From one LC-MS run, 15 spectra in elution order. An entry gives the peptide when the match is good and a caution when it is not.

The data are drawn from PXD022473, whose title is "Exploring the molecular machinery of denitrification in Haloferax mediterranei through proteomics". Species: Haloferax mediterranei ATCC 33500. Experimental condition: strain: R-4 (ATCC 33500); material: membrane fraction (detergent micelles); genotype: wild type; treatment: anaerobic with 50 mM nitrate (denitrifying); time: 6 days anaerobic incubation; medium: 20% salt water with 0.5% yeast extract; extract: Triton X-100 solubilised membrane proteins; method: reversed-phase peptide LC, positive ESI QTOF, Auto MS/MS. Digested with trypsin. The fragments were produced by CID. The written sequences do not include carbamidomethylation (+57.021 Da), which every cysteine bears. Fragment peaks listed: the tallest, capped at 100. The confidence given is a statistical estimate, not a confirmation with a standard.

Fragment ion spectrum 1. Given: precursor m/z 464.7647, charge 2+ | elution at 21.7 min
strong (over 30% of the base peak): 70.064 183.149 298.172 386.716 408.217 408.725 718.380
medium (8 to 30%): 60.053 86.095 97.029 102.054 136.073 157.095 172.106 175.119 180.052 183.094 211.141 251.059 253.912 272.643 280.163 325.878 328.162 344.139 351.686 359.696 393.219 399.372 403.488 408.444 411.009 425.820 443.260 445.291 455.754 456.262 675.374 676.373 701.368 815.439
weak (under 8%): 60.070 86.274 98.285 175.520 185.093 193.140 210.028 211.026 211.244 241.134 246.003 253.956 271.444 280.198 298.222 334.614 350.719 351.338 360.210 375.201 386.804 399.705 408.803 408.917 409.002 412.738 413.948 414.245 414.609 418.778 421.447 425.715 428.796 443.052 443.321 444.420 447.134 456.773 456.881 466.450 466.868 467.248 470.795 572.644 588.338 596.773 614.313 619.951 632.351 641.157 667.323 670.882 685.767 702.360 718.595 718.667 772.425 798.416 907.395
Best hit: LPSGEVK[Carbamyl]R, 0.85
Assignments: 175.119 (y1); 445.291 (y3); 718.380 (y6); 359.696 (y6++); 815.439 (y7); 408.217 (y7++); 211.141 (b2); 298.172 (b3); 701.368 (y6-NH3); 798.416 (y7-NH3); 399.705 (y7-NH3++); 280.163 (b3-H2O); 183.149 (a2); 455.754 (parent-H2O++); 185.093 (int. PS); 70.064 (P immonium); 86.095 (L/I immonium); 102.054 (E immonium)

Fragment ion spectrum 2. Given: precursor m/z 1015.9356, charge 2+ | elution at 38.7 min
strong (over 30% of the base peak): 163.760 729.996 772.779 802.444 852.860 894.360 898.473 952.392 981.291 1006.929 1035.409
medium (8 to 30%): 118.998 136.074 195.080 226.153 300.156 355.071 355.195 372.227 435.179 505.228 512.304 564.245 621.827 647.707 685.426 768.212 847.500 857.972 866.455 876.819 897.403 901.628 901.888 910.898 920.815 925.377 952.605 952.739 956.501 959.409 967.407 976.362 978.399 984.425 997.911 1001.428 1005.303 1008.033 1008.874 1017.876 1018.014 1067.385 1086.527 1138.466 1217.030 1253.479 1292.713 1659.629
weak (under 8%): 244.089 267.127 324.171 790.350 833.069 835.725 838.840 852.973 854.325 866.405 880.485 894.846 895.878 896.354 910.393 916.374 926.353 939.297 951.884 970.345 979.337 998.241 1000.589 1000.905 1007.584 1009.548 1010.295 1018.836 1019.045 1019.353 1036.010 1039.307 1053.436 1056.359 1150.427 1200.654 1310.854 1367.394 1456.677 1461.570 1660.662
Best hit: not identified

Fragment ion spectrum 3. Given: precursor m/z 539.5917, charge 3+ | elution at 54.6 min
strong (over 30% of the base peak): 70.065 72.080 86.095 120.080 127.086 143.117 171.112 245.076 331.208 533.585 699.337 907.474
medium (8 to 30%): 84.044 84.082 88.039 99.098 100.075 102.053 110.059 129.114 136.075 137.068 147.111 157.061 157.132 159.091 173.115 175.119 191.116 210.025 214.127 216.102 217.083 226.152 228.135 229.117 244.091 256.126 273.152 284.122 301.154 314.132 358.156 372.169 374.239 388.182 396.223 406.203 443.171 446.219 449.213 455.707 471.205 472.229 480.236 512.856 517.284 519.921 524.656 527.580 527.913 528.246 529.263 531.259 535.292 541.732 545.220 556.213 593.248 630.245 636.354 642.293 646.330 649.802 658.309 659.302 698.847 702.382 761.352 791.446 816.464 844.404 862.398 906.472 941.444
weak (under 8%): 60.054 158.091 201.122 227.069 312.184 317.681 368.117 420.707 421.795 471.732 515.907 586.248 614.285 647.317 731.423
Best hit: K[Carbamyl]ELDEPTDEWGVR, 0.90
Assignments: 175.119 (y1); 331.208 (y3); 517.284 (y4); 646.330 (y5); 761.352 (y6); 862.398 (y7); 480.236 (y8++); 301.154 (b2); 529.263 (b4); 658.309 (b5); 158.091 (y1-NH3); 844.404 (y7-H2O); 941.444 (y8-H2O); 649.802 (y11-H2O++); 284.122 (b2-NH3); 396.223 (b3-H2O); 256.126 (b4-H2O++); 541.732 (b9-H2O++); 273.152 (a2); 533.585 (parent-H2O+++); 70.065 (P immonium); 72.080 (V immonium); 84.044 (E-H2O immonium); 86.095 (L/I immonium); 88.039 (D immonium); 129.114 (R immonium); 159.091 (W immonium)

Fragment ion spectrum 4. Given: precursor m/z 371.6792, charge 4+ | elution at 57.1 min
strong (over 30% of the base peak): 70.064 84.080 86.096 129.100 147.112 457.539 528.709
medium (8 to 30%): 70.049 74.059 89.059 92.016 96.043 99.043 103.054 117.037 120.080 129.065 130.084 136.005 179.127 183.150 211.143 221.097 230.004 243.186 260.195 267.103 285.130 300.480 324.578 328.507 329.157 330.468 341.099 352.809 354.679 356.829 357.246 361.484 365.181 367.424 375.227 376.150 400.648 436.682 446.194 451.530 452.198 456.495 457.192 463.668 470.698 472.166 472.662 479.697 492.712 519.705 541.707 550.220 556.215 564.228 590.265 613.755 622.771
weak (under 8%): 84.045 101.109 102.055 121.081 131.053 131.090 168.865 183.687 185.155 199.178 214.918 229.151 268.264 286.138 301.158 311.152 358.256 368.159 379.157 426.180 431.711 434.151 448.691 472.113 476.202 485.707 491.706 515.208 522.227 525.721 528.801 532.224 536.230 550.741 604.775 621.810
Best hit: unidentified

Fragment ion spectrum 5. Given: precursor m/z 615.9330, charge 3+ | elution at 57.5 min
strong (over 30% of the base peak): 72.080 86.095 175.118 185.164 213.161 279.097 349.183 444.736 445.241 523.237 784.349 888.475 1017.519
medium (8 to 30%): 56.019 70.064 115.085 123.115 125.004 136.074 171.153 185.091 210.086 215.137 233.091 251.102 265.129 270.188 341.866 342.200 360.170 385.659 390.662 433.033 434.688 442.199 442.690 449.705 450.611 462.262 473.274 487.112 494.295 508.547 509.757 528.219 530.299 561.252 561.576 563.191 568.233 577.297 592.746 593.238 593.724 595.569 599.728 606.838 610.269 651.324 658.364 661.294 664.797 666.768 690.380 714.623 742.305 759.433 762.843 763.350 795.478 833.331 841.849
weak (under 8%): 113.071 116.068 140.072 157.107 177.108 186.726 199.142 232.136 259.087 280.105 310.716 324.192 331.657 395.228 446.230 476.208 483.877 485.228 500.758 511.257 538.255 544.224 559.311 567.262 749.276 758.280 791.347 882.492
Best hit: YDPSLVNVEETDDVGR with a calcium ion in place of two protons (+37.947 Da) (unlocalised), 0.60
Assignments: 175.118 (y1); 232.136 (y2); 446.230 (y4); 561.252 (y5); 331.657 (y6++); 791.347 (y7); 784.349 (y14++); 841.849 (y15++); 561.576 (y15+++); 279.097 (b2); 157.107 (y1-H2O); 544.224 (y5-NH3); 833.331 (y15-NH3++); 251.102 (a2); 70.064 (P immonium); 72.080 (V immonium); 86.095 (L/I immonium); 136.074 (Y immonium)

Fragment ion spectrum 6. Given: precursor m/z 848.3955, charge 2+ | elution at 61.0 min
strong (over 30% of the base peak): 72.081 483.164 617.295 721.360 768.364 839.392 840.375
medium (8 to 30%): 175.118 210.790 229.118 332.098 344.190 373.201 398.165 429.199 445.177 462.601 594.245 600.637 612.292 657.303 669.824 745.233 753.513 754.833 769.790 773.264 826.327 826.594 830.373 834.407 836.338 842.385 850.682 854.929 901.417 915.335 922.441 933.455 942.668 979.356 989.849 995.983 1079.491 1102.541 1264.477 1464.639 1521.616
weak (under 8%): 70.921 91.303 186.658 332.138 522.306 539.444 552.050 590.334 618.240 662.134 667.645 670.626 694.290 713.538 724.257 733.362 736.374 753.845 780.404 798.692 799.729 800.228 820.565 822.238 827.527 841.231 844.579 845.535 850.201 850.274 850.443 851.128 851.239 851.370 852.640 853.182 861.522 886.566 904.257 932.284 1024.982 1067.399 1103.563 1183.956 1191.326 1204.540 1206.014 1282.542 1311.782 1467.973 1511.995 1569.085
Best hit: unknown

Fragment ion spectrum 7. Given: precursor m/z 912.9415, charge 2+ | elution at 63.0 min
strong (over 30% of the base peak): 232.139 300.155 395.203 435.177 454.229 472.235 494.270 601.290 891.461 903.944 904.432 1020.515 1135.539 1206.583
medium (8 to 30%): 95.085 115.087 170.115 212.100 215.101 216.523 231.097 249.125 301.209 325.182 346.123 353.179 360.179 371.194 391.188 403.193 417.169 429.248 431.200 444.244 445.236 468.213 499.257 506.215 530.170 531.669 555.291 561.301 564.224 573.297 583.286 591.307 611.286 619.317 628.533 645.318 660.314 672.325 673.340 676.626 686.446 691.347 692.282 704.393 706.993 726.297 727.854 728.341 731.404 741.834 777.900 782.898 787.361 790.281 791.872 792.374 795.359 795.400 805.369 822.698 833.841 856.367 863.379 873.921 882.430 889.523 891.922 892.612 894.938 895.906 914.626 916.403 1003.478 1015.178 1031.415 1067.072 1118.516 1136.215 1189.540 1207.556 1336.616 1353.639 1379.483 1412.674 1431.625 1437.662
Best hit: ELGATFADEPEK[Carbamyl]VYGR, 0.75
Assignments: 232.139 (y2); 395.203 (y3); 494.270 (y4); 891.461 (y7); 1020.515 (y8); 1135.539 (y9); 1206.583 (y10); 1353.639 (y11); 727.854 (y12++); 791.872 (y14++); 300.155 (b3); 371.194 (b4); 472.235 (b5); 619.317 (b6); 805.369 (b8); 1003.478 (y8-NH3); 1118.516 (y9-NH3); 1189.540 (y10-NH3); 1336.616 (y11-NH3); 1437.662 (y12-NH3); 353.179 (b4-H2O); 454.229 (b5-H2O); 601.290 (b6-H2O); 672.325 (b7-H2O); 787.361 (b8-H2O); 916.403 (b9-H2O); 1412.674 (b13-H2O); 444.244 (a5); 903.944 (parent-H2O++); 904.432 (parent-NH3++); 249.125 (int. TF)

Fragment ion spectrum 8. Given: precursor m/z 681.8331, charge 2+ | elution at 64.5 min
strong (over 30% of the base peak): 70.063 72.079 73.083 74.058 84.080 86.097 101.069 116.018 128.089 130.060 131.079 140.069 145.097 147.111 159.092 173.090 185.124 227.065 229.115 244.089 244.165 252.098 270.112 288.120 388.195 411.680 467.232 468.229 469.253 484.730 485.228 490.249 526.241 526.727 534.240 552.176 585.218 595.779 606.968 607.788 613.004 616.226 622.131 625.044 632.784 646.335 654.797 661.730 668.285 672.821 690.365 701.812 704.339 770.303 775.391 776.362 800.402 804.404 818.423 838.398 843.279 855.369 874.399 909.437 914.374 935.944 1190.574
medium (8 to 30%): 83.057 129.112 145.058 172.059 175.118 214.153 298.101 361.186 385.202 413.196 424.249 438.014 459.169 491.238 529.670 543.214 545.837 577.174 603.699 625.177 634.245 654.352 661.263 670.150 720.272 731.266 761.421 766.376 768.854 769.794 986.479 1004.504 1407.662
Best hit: ATDAWQTVLDN[Deamidated]K, 0.98
Assignments: 147.111 (y1); 490.249 (y4); 690.365 (y6); 818.423 (y7); 1004.504 (y8); 1190.574 (y10); 595.779 (y10++); 173.090 (b2); 288.120 (b3); 986.479 (b9); 800.402 (y7-H2O); 270.112 (b3-H2O); 145.097 (a2); 672.821 (parent-H2O++); 72.079 (V immonium); 84.080 (K-NH3 immonium); 86.097 (L/I immonium); 101.069 (Q immonium); 159.092 (W immonium)

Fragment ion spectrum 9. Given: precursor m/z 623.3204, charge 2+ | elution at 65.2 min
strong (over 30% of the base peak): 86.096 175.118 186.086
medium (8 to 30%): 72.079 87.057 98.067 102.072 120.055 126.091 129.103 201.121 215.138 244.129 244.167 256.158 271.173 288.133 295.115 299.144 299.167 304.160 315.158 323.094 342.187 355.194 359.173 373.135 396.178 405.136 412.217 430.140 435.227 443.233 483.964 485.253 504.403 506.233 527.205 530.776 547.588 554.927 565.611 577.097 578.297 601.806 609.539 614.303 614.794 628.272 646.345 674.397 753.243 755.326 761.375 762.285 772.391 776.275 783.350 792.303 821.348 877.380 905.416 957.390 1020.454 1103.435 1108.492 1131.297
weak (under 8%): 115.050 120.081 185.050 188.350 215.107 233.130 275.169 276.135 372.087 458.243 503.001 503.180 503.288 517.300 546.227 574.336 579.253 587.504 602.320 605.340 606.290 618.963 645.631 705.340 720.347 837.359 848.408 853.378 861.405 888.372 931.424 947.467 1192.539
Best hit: [Carbamyl]-AALWDEVKDR, 0.75
Assignments: 175.118 (y1); 517.300 (y4); 646.345 (y5); 761.375 (y6); 947.467 (y7); 530.776 (y8++); 115.050 (b1); 186.086 (b2); 299.167 (b3); 485.253 (b4); 87.057 (a1); 271.173 (a3); 614.303 (parent-H2O++); 614.794 (parent-NH3++); 72.079 (V immonium); 86.096 (L/I immonium)

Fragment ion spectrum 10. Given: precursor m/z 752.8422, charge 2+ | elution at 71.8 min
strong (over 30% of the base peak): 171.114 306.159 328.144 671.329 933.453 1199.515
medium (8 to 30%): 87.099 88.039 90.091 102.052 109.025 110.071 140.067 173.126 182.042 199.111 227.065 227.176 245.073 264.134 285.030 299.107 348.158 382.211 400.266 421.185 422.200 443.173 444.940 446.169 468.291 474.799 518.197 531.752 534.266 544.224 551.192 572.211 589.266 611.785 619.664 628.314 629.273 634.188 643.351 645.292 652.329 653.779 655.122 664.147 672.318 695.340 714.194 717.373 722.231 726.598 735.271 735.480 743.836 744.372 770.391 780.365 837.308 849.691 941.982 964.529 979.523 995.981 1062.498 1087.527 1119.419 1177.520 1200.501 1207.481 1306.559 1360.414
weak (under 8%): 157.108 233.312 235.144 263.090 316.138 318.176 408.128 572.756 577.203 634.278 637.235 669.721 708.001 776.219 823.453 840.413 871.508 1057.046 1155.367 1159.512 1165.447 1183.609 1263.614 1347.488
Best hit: [Formyl]-GIEDEYVHLDMR, 0.85
Assignments: 306.159 (y2); 421.185 (y3); 534.266 (y4); 671.329 (y5); 770.391 (y6); 933.453 (y7); 1062.498 (y8); 531.752 (y8++); 1177.520 (y9); 589.266 (y9++); 1306.559 (y10); 653.779 (y10++); 199.111 (b2); 328.144 (b3); 443.173 (b4); 572.211 (b5); 735.271 (b6); 1199.515 (b10); 157.108 (y1-H2O); 1159.512 (y9-H2O); 171.114 (a2); 544.224 (a5); 743.836 (parent-H2O++); 227.065 (int. ED-H2O); 245.073 (int. ED); 88.039 (D immonium); 110.071 (H immonium)

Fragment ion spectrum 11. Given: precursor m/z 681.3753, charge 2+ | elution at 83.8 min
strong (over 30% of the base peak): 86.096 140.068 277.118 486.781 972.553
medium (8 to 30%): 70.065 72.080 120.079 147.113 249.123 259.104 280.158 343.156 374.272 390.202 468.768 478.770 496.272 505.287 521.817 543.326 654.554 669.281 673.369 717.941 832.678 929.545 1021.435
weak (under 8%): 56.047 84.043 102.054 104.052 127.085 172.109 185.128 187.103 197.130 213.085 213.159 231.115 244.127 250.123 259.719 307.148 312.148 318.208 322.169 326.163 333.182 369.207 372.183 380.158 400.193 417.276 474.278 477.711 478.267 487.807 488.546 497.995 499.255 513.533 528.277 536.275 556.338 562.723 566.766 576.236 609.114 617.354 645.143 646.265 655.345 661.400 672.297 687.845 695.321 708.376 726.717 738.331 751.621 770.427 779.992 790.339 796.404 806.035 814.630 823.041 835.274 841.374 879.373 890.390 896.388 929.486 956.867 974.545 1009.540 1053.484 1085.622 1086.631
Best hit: EFLPDVMIVK[Carbamyl]K, 0.85; or EFLPDVMIVKK[Carbamyl], 0.05
These differ only in where the modification sits.
Assignments (first sequence): 147.113 (y1); 318.208 (y2); 417.276 (y3); 661.400 (y5); 972.553 (y8); 486.781 (y8++); 1085.622 (y9); 543.326 (y9++); 277.118 (b2); 390.202 (b3); 478.267 (y8-NH3++); 259.104 (b2-H2O); 102.054 (a1); 249.123 (a2); 213.085 (int. PD); 213.159 (int. IV); 231.115 (int. VM); 655.345 (int. PDVMIV); 70.065 (P immonium); 72.080 (V immonium); 84.043 (E-H2O immonium); 86.096 (L/I immonium); 104.052 (M immonium); 120.079 (F immonium); 1086.631 (y9 13C)

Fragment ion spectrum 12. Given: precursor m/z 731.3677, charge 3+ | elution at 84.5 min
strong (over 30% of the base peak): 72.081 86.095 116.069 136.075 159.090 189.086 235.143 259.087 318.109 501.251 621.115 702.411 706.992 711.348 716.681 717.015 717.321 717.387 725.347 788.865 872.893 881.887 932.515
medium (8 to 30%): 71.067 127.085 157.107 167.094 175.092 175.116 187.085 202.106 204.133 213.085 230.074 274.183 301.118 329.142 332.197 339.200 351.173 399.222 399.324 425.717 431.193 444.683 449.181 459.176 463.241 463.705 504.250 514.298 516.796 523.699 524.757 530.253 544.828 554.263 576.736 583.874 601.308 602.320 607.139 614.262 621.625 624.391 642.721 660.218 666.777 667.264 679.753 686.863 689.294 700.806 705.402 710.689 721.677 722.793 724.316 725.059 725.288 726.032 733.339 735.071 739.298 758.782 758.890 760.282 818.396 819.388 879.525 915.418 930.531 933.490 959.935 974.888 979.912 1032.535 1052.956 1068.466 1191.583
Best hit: unidentified

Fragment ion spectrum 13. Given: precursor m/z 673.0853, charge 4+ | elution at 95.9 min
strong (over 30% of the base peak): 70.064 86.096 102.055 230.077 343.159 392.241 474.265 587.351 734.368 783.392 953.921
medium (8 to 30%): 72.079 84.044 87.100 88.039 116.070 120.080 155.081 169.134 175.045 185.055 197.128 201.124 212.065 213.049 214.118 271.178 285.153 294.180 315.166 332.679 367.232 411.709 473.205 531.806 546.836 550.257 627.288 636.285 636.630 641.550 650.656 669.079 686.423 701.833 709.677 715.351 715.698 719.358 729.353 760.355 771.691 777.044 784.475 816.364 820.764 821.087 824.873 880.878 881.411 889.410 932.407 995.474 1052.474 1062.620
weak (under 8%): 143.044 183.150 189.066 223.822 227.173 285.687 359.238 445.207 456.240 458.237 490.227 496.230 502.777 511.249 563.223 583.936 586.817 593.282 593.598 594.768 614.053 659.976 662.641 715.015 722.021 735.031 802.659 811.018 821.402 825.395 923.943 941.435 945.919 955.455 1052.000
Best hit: DNLFGPVGDRPITVEEEPVLDAIR with a calcium ion in place of two protons (+37.947 Da) (unlocalised), 0.90
Assignments: 359.238 (y3); 474.265 (y4); 587.351 (y5); 294.180 (y5++); 686.423 (y6); 392.241 (y7++); 715.015 (y19+++); 820.764 (y22+++); 230.077 (b2); 343.159 (b3); 490.227 (b4); 760.355 (b14++); 824.873 (b15++); 889.410 (b16++); 953.921 (b17++); 1052.000 (b19++); 271.178 (y2-NH3); 212.065 (b2-H2O); 213.049 (b2-NH3); 473.205 (b4-NH3); 627.288 (b6-NH3); 594.768 (b11-H2O++); 701.833 (b13-H2O++); 816.364 (b15-NH3++); 880.878 (b16-NH3++); 88.039 (a1); 315.166 (a3); 155.081 (int. GP); 169.134 (int. PV-CO); 197.128 (int. PV); 201.124 (int. TV); 563.223 (int. PVGD[Cation:Ca]R); 70.064 (P immonium); 72.079 (V immonium); 84.044 (E-H2O immonium); 86.096 (L/I immonium); 102.055 (E immonium); 120.080 (F immonium); 87.100 (L/I immonium 13C); 715.351 (y19+++ 13C)

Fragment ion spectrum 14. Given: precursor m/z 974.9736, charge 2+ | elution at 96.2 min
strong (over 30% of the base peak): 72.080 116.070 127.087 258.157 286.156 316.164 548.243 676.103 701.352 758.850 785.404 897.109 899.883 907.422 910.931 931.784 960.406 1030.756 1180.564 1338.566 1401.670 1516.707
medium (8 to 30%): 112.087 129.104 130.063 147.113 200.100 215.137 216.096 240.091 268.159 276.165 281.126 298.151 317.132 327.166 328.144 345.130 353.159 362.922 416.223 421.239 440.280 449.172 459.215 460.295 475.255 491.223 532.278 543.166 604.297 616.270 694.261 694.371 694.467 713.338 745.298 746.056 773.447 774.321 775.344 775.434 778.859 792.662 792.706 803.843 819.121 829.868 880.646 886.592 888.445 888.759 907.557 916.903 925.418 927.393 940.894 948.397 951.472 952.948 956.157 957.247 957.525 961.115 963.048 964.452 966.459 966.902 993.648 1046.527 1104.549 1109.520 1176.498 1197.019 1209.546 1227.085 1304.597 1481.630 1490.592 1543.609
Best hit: VWFDPEAQ[Deamidated]SDIAEAITR, 0.95
Assignments: 276.165 (y2); 460.295 (y4); 773.447 (y7); 1104.549 (y10); 1401.670 (y13); 701.352 (y13++); 1516.707 (y14); 758.850 (y14++); 925.418 (y16++); 286.156 (b2); 548.243 (b4); 1176.498 (b10); 916.903 (y16-NH3++); 258.157 (a2); 966.459 (parent-NH3++); 72.080 (V immonium); 112.087 (R-NH3 immonium)

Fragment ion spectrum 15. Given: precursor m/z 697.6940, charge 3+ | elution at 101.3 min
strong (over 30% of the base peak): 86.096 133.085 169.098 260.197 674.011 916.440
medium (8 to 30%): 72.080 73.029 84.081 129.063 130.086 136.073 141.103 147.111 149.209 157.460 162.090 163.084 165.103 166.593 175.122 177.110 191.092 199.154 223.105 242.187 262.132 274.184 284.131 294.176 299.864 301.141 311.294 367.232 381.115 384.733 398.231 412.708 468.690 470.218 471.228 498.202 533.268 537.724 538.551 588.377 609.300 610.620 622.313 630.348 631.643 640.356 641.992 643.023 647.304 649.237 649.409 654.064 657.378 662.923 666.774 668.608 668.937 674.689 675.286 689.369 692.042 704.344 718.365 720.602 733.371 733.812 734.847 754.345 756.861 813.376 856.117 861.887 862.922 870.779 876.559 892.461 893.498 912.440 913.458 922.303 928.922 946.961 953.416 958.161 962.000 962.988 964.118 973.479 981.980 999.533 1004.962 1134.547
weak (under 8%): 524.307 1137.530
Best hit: APVVVLAEGANSLVSEAADLK with a calcium ion in place of two protons (+37.947 Da); the site is not settled, 0.40
Assignments: 147.111 (y1); 260.197 (y2); 733.371 (y7); 756.861 (y15++); 813.376 (y16++); 862.922 (y17++); 912.440 (y18++); 962.000 (y19++); 674.011 (y20+++); 169.098 (b2); 367.232 (b4); 130.086 (y1-NH3); 242.187 (y2-H2O); 141.103 (a2); 72.080 (V immonium); 84.081 (K-NH3 immonium); 86.096 (L/I immonium)